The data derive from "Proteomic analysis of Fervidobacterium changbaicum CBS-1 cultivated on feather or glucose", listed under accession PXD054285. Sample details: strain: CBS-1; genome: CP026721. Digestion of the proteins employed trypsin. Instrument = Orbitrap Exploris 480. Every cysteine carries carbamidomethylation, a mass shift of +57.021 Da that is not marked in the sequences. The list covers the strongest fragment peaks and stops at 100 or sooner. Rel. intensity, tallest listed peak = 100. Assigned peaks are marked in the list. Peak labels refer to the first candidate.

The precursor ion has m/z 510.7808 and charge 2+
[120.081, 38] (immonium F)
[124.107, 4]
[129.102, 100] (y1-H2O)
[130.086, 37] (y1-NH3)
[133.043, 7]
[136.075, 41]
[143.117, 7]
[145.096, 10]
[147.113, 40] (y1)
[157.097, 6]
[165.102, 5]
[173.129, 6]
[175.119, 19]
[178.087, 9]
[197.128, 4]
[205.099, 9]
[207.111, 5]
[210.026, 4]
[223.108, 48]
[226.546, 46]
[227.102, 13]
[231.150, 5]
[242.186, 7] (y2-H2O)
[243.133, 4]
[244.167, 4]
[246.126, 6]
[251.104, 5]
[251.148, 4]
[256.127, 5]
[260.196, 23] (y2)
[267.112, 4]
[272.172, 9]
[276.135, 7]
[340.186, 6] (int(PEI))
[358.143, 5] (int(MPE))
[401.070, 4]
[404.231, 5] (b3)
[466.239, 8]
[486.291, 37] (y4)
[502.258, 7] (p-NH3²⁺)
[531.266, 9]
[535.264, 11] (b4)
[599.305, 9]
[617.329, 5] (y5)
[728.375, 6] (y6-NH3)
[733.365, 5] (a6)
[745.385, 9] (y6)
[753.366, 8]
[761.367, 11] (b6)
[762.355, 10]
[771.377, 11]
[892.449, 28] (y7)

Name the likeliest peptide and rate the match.
KFQMPEIK (prob. 99%)

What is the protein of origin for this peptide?
Methyl-accepting chemotaxis protein (CBS1_08995, A0ABX5QU92), residues 359 to 366.

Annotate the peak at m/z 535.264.
At m/z 535.264 the ion is b4, which denotes the first 4 residues (KFQM), charge 1+.